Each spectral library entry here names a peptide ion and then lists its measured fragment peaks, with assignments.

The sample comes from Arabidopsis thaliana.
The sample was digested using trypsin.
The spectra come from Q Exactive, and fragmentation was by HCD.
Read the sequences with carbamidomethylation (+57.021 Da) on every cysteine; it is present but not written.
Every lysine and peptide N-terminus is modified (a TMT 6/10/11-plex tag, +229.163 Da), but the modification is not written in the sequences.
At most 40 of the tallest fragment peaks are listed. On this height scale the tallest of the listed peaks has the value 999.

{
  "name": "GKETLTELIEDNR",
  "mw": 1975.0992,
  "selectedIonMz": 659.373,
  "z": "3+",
  "peaks": [[110.07, 131], [112.09, 80, "imm(R-NH3)"], [120.08, 169], [136.07, 104], [158.09, 79, "y1-NH3+"], [175.12, 310, "y1+"], [226.72, 321], [230.17, 642, "whole tag"], [248.18, 322], [272.13, 217, "y2-NH3+"], [289.16, 999, "y2+"], [331.22, 96], [376.28, 187], [387.25, 124, "b3++"], [437.77, 96, "b4++"], [476.26, 155], [480.32, 158], [494.32, 106, "b5++"], [544.84, 113, "b6++"], [595.36, 163], [600.36, 86, "b7-H2O++"], [609.36, 548, "b7++"], [627.42, 501, "b2-NH3+"], [646.32, 145], [651.90, 83], [665.90, 296, "b8++"], [722.44, 76, "b9++"], [756.51, 73], [757.52, 74], [759.40, 85, "y6+"], [844.48, 168, "b11++"], [888.46, 80], [909.49, 121], [909.99, 266], [910.49, 340], [912.48, 109], [987.53, 68], [989.48, 123, "y8+"], [1161.65, 87], [1162.64, 137]]
}
Probability correct: 0.99

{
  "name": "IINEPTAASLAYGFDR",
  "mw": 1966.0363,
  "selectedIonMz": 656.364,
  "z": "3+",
  "peaks": [[120.08, 144, "imm(F)"], [136.08, 149, "imm(Y)"], [158.09, 75, "y1-NH3+"], [171.12, 114, "int. PT-CO"], [173.13, 99], [175.12, 498, "y1+"], [181.10, 313, "int. PT-H2O"], [199.11, 72, "int. PT"], [226.71, 95], [230.17, 180, "whole tag"], [252.14, 68], [273.12, 125, "y2-NH3+"], [292.13, 69, "int. AYG"], [315.26, 91, "a1+"], [343.26, 257, "b1+"], [431.76, 71], [440.27, 136], [440.77, 138], [449.77, 69], [456.34, 234, "b2+"], [461.79, 78], [462.29, 81], [475.79, 88], [476.29, 95], [477.22, 66, "y4-NH3+"], [494.24, 195, "y4+"], [570.39, 387, "b3+"], [671.44, 205, "a4+"], [699.43, 999, "b4+"], [728.35, 359, "y6+"], [841.43, 118, "y7+"], [879.53, 127, "b6-H2O+"], [897.54, 93, "b6+"], [928.46, 166, "y8+"], [929.47, 215], [999.51, 105, "y9+"], [1000.50, 158], [1071.55, 90], [1108.64, 73, "b9-H2O+"], [1109.64, 103]]
}
Probability correct: 0.99